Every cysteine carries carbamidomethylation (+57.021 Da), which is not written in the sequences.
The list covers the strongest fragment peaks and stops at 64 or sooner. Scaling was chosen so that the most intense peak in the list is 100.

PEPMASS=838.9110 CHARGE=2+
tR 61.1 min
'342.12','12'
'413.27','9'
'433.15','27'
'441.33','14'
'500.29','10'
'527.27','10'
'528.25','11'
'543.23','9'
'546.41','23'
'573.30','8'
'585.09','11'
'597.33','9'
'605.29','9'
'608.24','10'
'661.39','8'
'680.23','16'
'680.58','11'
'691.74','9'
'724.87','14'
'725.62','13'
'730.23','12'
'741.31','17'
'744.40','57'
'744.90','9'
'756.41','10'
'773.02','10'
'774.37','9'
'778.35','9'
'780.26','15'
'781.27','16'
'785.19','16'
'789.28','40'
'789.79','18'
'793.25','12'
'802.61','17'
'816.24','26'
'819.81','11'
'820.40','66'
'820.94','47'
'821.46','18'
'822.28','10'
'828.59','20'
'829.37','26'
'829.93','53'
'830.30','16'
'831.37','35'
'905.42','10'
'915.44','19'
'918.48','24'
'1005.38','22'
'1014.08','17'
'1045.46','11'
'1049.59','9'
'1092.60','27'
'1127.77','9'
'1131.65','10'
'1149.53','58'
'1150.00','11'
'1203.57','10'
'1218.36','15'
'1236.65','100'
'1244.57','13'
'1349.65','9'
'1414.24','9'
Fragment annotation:
1236.65 → y13
1149.53 → y12
744.40 → y7
829.93 → p-H2O^2+
789.28 → y16^2+
831.37 → y8
1092.60 → y11
433.15 → y4
918.48 → y9
546.41 → y5
1005.38 → y10
915.44 → b10-H2O
741.31 → b8-H2O or y15^2+
441.33 → b4
1244.57 → b13
528.25 → b5
1131.65 → b12
500.29 → a5
413.27 → a4
1349.65 → y14
Candidates:
* VPMISGSSSSPTLSNGR (very high, 99%)
Mods: none
Elemental formula: C68H117N21O26S
Calculated monoisotopic mass: 1675.8199 Da
Precursor error: -7.4 ppm
Cleavages seen: 11 of 16
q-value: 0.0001
Source protein: Receptor ligand binding region domain-containing protein (AB1Y20_022496, A0AB34JJQ2)
Observed mass: 1675.807 Da
Order not fixed by the main ion series: P2-M3, P11-T12, S14-R17

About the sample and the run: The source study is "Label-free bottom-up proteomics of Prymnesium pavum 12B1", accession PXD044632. The sample comes from Prymnesium parvum. Sample details: strain: 12B1; material: lyophilized cell pellet; extract: tryptic peptides (urea/SDS lysate). Digestion was done with trypsin. Instrument: Orbitrap Fusion, CID. Fragments were measured at unit resolution, so match them within 0.5 m/z.